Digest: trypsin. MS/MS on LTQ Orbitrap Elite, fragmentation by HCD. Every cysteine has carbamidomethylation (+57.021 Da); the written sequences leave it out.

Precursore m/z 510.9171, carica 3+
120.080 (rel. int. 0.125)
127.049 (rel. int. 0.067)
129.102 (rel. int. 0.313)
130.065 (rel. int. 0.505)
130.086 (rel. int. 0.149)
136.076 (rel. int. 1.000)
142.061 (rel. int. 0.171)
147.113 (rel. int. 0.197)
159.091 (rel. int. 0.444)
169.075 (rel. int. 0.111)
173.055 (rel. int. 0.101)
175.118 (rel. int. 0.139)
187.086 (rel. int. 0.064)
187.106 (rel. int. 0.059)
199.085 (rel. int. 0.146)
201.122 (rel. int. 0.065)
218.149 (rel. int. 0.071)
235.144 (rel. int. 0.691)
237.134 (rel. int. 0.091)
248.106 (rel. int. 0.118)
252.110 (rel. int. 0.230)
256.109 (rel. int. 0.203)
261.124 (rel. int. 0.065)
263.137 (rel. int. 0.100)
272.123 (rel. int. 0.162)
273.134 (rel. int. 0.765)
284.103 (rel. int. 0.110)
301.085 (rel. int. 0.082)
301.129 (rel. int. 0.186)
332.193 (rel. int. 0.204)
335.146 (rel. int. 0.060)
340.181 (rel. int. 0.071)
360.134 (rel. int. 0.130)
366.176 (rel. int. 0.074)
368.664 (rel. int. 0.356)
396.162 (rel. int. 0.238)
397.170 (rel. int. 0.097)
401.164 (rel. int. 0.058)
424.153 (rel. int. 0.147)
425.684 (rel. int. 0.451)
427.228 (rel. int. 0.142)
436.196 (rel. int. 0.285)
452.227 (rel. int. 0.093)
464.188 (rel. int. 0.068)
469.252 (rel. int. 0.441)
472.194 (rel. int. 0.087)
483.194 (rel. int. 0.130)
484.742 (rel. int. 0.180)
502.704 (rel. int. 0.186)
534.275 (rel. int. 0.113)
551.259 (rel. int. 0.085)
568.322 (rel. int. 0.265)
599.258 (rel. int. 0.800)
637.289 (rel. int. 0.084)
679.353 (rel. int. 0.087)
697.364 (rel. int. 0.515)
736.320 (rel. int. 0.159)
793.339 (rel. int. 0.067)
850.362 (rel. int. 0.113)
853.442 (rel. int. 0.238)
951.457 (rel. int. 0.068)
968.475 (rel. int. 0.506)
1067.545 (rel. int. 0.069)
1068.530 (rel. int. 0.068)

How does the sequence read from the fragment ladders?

Precursor neutral mass is 1529.729 Da (m/z 510.9171, charge state 3+).

y-ion series, C-terminus onward, starting at 19.018 (water plus a proton):
y1 147.113: +128.095 = K
y2 218.149: +71.036 = A
y3 332.193: +114.044 = N
y4 469.252: +137.059 = H
y5 568.322: +99.070 = V
y6 697.364: +129.042 = E
y8 853.442: +156.078 = a mass that would fit G + V
y9 968.475: +115.033 = D
y10 1067.545: +99.070 = V
The gap from the last y ion to the whole peptide (MH+) is 463.19, which corresponds to a gap, not read here

b series (read from the N-terminus; start 1.007, a proton):
b2 301.129: +300.122 = a mass that would fit H + Y, or N + W
b3 464.188: +163.059 = Y

Sequence with mass gaps: <gap 300.122>YVD<gap 156.078>EVHNAK.

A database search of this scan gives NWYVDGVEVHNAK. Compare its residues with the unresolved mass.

300.122: NW, 300.122 by calculation
156.078: GV, 156.090 by calculation
Peptide mass: 1529.726 Da (calculated).

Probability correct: 0.99
Matched peaks:
129.102	y1-H2O
130.086	y1-NH3
136.076	Y immonium
147.113	y1
159.091	W immonium
173.055	int DG
201.122	y2-NH3
218.149	y2
235.144	int YV-CO
237.134	int VH
252.110	int HN
263.137	int YV
272.123	int VDG
273.134	a2
284.103	b2-NH3
301.129	b2
332.193	y3
340.181	y6-H2O²⁺
366.176	int EVH
401.164	int DGVE
427.228	y8²⁺
436.196	a3
452.227	y4-NH3
464.188	b3
469.252	y4
484.742	y9²⁺
534.275	y10²⁺
568.322	y5
679.353	y6-H2O
697.364	y6
853.442	y8
951.457	y9-NH3
968.475	y9
1067.545	y10